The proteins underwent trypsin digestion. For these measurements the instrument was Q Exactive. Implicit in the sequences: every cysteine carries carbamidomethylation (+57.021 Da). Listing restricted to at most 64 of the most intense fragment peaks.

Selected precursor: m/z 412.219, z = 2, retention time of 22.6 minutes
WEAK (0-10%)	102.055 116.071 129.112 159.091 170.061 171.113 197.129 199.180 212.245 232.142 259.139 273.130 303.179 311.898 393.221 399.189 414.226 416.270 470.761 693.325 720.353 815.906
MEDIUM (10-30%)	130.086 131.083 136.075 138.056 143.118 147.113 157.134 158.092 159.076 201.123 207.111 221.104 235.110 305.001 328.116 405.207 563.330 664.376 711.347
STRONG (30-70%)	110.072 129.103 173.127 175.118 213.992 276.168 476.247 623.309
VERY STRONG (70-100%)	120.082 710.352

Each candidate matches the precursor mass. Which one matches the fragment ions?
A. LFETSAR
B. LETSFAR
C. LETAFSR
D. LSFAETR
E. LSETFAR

D.

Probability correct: 99%
Ion assignments:
| m/z | ion |
|---|---|
| 102.055 | imm. E |
| 120.082 | imm. F |
| 129.112 | imm. R |
| 158.092 | y1-NH3 |
| 173.127 | a2 |
| 175.118 | y1 |
| 201.123 | b2 |
| 207.111 | int SF-CO |
| 235.110 | int SF |
| 259.139 | y2-NH3 |
| 276.168 | y2 |
| 405.207 | y3 |
| 476.247 | y4 |
| 623.309 | y5 |
| 693.325 | y6-NH3 |
| 710.352 | y6 |